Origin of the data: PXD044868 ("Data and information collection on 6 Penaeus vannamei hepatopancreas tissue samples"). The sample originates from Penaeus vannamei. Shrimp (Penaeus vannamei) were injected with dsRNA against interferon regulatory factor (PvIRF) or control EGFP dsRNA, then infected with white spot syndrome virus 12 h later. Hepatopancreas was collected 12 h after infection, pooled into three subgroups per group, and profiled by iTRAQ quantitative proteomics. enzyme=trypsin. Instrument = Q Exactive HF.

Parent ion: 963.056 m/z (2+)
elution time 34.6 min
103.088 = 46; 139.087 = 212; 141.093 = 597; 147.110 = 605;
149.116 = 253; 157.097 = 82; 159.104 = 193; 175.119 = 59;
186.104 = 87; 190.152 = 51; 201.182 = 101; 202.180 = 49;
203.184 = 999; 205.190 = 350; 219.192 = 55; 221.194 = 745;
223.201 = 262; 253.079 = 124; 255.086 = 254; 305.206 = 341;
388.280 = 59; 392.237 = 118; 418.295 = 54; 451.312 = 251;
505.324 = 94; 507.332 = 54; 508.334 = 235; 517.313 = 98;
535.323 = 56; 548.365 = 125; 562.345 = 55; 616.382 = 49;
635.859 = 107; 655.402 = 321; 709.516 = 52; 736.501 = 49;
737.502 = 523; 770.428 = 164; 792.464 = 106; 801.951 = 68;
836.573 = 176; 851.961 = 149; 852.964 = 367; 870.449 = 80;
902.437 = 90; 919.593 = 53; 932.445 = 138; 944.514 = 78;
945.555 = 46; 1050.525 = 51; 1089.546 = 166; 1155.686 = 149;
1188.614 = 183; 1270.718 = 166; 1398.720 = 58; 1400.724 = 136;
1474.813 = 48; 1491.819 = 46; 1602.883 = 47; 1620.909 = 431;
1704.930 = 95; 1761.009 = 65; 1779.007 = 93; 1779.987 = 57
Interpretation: [iTRAQ8plex]-K[iTRAQ8plex]VGFDDFGK[iTRAQ8plex], 0.90
Formula: C68[13C]21H141N20[15N]3O23; Explained intensity: 23%; Bonds covered: 6 of 8; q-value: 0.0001; Protein match: Xanthine dehydrogenase (C7M84_013571, A0A3R7NW33); Neutral mass: 1924.097 Da; Order taken from the database: G3-D5
Peak assignments: 737.50 b1; 655.40 y3; 451.31 y1; 508.33 y2; 1188.61 y8; 836.57 b2; 1089.55 y7; 1270.72 b6; 770.43 y4; 1155.69 b5; 635.86 b6^2+; 709.52 a1; 1474.81 b8